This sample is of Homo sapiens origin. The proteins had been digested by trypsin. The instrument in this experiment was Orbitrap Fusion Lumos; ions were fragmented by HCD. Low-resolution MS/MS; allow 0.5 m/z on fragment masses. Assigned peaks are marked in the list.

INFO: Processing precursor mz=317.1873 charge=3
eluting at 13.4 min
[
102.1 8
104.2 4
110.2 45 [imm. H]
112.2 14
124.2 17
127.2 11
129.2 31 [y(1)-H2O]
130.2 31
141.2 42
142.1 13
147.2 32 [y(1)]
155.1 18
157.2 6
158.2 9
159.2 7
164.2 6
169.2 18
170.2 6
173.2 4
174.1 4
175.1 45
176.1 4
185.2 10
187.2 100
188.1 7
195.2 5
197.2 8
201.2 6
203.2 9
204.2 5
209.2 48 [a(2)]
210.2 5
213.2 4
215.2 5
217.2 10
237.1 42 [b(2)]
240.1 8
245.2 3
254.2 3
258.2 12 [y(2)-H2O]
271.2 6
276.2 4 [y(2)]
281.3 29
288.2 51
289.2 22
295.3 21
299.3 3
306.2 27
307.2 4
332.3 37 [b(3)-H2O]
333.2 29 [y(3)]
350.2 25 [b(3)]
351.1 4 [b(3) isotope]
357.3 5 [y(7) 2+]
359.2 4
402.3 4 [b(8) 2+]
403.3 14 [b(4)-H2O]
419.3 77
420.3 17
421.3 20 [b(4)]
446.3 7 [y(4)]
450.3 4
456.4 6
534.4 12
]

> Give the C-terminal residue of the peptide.
Lysine (K)

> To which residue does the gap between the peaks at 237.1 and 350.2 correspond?
The spacing comes out at 113.1. That corresponds to leucine or isoleucine (L/I), residue mass 113.1.

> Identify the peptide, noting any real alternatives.
HVLAT[Dehydrated]LGEK (fairly confident, 90%)

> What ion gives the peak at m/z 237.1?
The ion at m/z 237.1 is b(2), corresponding to the first 2 residues (HV), charge 1+.

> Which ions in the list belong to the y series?
y1, y2, y3, y4 and y7.

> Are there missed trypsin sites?
No missed sites.

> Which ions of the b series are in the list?
b2, b3, b4 and b8.